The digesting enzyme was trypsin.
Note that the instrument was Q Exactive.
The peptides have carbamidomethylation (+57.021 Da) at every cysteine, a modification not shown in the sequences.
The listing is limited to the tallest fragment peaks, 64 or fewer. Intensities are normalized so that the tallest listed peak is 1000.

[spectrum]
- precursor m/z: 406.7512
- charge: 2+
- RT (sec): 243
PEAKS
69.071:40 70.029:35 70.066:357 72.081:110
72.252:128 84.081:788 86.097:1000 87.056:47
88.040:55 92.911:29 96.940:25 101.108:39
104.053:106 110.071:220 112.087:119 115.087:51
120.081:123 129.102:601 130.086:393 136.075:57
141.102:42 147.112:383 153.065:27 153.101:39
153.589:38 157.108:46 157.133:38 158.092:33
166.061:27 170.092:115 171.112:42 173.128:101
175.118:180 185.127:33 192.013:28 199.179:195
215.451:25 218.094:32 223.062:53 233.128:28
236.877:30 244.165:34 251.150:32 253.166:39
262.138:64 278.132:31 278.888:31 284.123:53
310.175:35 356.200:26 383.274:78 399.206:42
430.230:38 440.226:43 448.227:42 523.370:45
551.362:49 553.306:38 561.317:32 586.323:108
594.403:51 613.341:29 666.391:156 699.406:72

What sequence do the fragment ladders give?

Precursor: m/z 406.7512; charge: 2+; neutral mass: 811.488 Da.

Starting from water plus a proton (19.018), the y series reads from the C-terminus:
y1 147.112: +128.094 = K
y2 262.138: +115.026 = D
y4 430.230: +168.092 = a gap consistent with A + P
y5 586.323: +156.093 = R
y6 699.406: +113.083 = L/I
Going from the last y ion to the whole peptide (MH+): 113.09 = L/I

b-ion ladder, read starting at the N-terminus, from a single proton (1.007):
b? 383.274: +382.267 = an unassigned stretch
b? 551.362: +168.088 = a gap consistent with A + P
b? 666.391: +115.029 = D
The gap from the last b ion to the whole peptide (MH+, less water) is 128.09, which corresponds to K

That gives LLR<168.088>DK; these steps do not settle the rest. Leu and Ile weigh the same, so both are written L.

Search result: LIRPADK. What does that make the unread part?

PA weighs 168.090, for the gap of 168.088.
Peptide mass: 811.492 Da (calculated).

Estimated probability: 0.98
Assignments: {"imm P": 70.066, "imm K-NH3": 84.081, "imm L/I": 86.097, "imm D": 88.040, "imm K": 101.108, "imm R-NH3": 112.087, "y1-H2O": 129.102, "y1-NH3": 130.086, "y1": 147.112, "a2": 199.179, "y2": 262.138, "int. PAD": 284.123, "b3": 383.274, "y4": 430.230, "int. RPAD": 440.226, "a5": 523.370, "b5": 551.362, "y5": 586.323, "b6": 666.391, "y6": 699.406}